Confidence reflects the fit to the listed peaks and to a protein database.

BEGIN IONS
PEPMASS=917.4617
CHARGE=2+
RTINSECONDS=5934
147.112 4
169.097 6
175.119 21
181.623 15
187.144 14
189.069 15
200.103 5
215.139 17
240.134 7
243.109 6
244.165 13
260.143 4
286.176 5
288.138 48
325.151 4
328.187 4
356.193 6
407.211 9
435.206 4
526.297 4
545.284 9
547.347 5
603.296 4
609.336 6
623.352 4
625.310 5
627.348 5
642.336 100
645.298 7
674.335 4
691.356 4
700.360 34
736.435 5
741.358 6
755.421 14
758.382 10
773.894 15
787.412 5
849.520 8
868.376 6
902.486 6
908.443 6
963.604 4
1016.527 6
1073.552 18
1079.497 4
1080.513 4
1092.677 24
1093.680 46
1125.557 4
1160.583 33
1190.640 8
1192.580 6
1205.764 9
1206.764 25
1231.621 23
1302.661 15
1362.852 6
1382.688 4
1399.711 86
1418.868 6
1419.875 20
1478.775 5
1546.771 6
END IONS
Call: MGVFPAASGNFLPPSWR
Conf.: confident
Formula: C86H124N22O21S; Theoretical neutral mass: 1832.9032 Da; Share of listed intensity explained: 61%; Bond coverage: 13 of 16; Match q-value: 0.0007; Peptide ends: one end was not made by the enzyme
Explained peaks: 175.119 [y1+]; 545.284 [y4+]; 642.336 [y5+]; 755.421 [y6+]; 902.486 [y7+]; 1016.527 [y8+]; 1073.552 [y9+]; 1160.583 [y10+]; 1231.621 [y11+]; 1302.661 [y12+]; 1399.711 [y13+]; 700.360 [y13++]; 1546.771 [y14+]; 773.894 [y14++]; 189.069 [b2+]; 288.138 [b3+]; 435.206 [b4+]; 603.296 [b6+]; 674.335 [b7+]; 1079.497 [b11+]; 1192.580 [b12+]; 625.310 [y5-NH3+]; 1382.688 [y13-NH3+]; 691.356 [y13-H2O++]; 260.143 [a3+]; 407.211 [a4+]; 169.097 [internal PA]; 240.134 [internal PAA]

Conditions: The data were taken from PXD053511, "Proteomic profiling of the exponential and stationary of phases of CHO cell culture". Sampled organism(s): Cricetulus griseus. Sample conditions: strain: CHO-K1GS (non-antibody producing); material: cell pellet; medium: CD FortiCHO with 4 mM L-glutamine; treatment: cycloheximide before harvest; dose: 100 µg/ml for 5 min; time: 96 h (exponential phase). Digestion: trypsin. How were the spectra acquired? On Orbitrap Eclipse, using HCD.